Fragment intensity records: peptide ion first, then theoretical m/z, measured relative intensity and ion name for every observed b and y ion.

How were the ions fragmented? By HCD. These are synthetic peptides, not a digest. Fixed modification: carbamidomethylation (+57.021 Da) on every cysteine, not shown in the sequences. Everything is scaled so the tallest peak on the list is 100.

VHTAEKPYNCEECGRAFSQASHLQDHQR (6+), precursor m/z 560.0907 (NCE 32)
175.119	20	y1
220.622	12	y3(2+)
237.135	100	b2
255.141	4	b7(3+)
303.178	20	y2
311.827	13	y7(3+)
338.182	13	b3
340.837	7	y8(3+)
364.516	4	y9(3+)
398.707	13	y6(2+)
409.219	5	b4
436.213	4	y11(3+)
440.236	35	y3
467.236	42	y7(2+)
485.236	4	y12(3+)
510.752	28	y8(2+)
538.262	29	b5
546.271	46	y9(2+)
555.263	28	y4
560.949	22	y14(3+)
579.956	11	y15(3+)
610.300	12	y10(2+)
633.299	41	y16(3+)
653.816	11	y11(2+)
676.314	39	y17(3+)
683.322	32	y5
712.979	11	b18(3+)
719.328	24	y18(3+)
772.671	8	y19(3+)
796.406	25	y6
897.391	20	y22(3+)

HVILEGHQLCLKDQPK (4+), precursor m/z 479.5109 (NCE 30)
147.113	77	y1
237.135	100	b2
244.166	44	y2
325.187	15	b6(2+)
350.219	51	b3
372.224	17	y3
393.716	20	b7(2+)
422.892	46	y10(3+)
441.899	87	y11(3+)
457.746	63	b8(2+)
463.303	50	b4
487.251	59	y4
501.276	34	y8(2+)
514.288	35	b9(2+)
515.273	45	b13(3+)
522.608	18	y13(3+)
557.959	16	b14(3+)
560.303	70	y14(3+)
565.305	64	y9(2+)
590.310	60	b15(3+)
592.345	27	b5
593.326	44	y15(3+)
594.303	41	b10(2+)
615.346	50	y5
633.835	33	y10(2+)
649.367	35	b6
650.845	54	b11(2+)
662.346	67	y11(2+)
726.867	73	y12(2+)
728.430	18	y6
783.409	69	y13(2+)

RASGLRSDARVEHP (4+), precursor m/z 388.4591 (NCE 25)
116.071	36	y1
228.146	1	b2
253.130	1	y2
315.178	1	b3
319.174	1	y5(2+)
321.196	1	b6(2+)
354.693	39	y6(2+)
357.532	3	b10(3+)
364.712	1	b7(2+)
372.199	2	b4
390.555	2	b11(3+)
422.225	73	b8(2+)
433.569	42	b12(3+)
455.723	1	y8(2+)
457.744	1	b9(2+)
465.576	1	y13(3+)
479.255	100	b13(3+)
481.241	1	y4
535.794	1	b10(2+)
649.850	2	b12(2+)
662.342	1	y12(2+)
697.860	1	y13(2+)